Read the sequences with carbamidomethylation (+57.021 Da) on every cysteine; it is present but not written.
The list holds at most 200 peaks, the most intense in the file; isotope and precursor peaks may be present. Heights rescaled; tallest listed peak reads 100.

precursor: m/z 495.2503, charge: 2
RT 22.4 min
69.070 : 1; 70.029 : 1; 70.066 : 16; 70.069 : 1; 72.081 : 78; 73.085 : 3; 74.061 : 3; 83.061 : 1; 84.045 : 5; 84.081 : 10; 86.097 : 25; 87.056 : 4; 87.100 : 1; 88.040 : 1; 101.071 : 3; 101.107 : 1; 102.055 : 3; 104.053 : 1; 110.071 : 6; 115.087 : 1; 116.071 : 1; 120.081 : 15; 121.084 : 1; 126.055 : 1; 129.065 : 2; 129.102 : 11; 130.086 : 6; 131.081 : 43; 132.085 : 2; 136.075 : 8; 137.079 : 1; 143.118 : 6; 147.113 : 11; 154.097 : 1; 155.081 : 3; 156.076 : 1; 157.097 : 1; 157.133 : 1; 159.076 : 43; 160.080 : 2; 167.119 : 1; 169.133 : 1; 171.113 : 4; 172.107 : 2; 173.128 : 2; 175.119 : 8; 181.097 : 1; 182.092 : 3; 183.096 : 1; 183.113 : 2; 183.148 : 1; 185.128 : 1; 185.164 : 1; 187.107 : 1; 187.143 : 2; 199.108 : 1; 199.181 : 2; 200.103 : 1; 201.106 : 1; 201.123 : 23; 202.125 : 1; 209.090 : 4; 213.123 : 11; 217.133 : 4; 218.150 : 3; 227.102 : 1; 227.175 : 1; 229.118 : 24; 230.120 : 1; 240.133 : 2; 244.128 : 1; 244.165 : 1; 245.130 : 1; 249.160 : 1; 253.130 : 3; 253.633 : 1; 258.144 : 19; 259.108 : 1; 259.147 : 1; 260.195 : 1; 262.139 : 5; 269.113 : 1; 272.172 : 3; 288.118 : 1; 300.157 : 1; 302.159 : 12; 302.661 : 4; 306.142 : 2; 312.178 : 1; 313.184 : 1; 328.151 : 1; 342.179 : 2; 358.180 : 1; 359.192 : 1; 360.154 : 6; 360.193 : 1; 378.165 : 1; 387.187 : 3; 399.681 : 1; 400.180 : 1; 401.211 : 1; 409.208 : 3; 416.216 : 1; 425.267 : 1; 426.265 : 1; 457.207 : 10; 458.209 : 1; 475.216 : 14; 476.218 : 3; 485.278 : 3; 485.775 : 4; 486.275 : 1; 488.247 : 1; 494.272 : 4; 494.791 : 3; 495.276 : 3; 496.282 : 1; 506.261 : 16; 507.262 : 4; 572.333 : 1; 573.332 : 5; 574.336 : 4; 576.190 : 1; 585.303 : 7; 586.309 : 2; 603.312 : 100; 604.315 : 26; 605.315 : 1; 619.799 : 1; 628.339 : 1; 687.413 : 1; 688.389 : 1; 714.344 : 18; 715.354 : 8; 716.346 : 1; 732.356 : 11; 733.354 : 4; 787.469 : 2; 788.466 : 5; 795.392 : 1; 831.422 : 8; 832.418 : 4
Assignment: SAVEPPFDK
Certainty: very high, 99%
Could also be: none in contention
Elemental formula: C45H68N10O15
Calculated mass: 988.4866 Da
Intensity explained: 75%
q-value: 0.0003
Precursor neutral mass: 988.486 Da
Residues whose order the peaks leave open: S1-A2
Peak assignments:
  70.066 P immonium
  72.081 V immonium
  73.085 V immonium 13C
  84.045 E-H2O immonium
  84.081 K-NH3 immonium
  88.040 D immonium
  101.107 K immonium
  102.055 E immonium
  120.081 F immonium
  121.084 F immonium 13C
  129.102 y1-H2O
  130.086 y1-NH3
  131.081 a2
  132.085 a2 13C
  143.118 internal AV-CO
  147.113 y1
  159.076 b2
  160.080 b2 13C
  171.113 internal AV
  199.108 internal EP-CO
  201.123 internal VE-CO
  202.125 internal VE-CO 13C
  209.090 internal EP-H2O
  217.133 internal PF-CO
  227.102 internal EP
  229.118 internal VE
  230.120 internal VE 13C
  240.133 b3-H2O
  244.128 y2-H2O
  245.130 internal PF
  258.144 b3
  259.147 b3 13C
  262.139 y2
  300.157 internal AVE
  302.159 y5++
  302.661 y5++ 13C
  342.179 internal PPF
  359.192 a4
  360.154 internal PFD
  387.187 b4
  409.208 y3
  416.216 y7++
  457.207 internal PPFD
  458.209 internal PPFD 13C
  488.247 y4-H2O
  506.261 y4
  507.262 y4 13C
  585.303 y5-H2O
  586.309 y5-H2O 13C
  603.312 y5
  604.315 y5 13C
  605.315 y5 13C2
  714.344 y6-H2O
  715.354 y6-H2O 13C
  732.356 y6
  733.354 y6 13C
  831.422 y7

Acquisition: Digestion: trypsin. Mass spectrometer: Q Exactive Plus.